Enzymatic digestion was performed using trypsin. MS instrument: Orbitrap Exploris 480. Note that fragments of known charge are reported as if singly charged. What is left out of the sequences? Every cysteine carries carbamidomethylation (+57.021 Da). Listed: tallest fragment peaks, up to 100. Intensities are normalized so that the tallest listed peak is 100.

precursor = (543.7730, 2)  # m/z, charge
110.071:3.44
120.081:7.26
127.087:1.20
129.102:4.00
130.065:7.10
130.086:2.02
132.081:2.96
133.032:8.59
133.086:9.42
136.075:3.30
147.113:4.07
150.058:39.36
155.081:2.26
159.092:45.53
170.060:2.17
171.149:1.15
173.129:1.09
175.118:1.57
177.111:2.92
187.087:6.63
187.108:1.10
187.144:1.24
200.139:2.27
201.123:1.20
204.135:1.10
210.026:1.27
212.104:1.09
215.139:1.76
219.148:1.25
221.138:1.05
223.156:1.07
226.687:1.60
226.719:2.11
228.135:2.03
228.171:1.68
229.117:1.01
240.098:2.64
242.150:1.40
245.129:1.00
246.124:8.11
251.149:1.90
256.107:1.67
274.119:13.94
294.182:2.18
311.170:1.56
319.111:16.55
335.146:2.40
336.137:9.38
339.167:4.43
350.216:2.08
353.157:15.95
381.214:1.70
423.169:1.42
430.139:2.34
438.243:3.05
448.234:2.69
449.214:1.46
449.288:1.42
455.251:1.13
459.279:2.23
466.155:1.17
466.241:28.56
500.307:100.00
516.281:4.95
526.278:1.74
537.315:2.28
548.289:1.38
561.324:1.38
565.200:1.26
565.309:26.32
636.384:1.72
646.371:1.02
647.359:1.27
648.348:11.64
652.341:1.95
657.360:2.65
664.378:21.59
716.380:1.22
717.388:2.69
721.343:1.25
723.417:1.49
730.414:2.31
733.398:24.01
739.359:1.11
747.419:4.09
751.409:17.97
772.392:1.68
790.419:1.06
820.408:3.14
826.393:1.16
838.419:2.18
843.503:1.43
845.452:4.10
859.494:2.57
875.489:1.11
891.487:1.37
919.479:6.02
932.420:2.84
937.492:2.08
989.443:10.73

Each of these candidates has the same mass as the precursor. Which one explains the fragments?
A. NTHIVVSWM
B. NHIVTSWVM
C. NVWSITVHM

A

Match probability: 0.99
Matched peaks:
150.058 y1 +M
336.137 y2 +W
423.169 y3 +S
353.157 b3 +NTH
466.241 b4 +I
565.309 b5 +V
664.378 b6 +V
751.409 b7 +S
937.492 b8 +W
716.380 y6-H2O
335.146 b3-H2O
448.234 b4-H2O
449.214 b4-NH3
646.371 b6-H2O
733.398 b7-H2O
919.479 b8-H2O
438.243 a4
537.315 a5
636.384 a6
723.417 a7
187.108 internal VS
223.156 internal HI-CO
246.124 internal SW-CO
251.149 internal HI
256.107 internal SW-H2O
274.119 internal SW
350.216 internal HIV
449.288 internal HIVV
110.071 H immonium
159.092 W immonium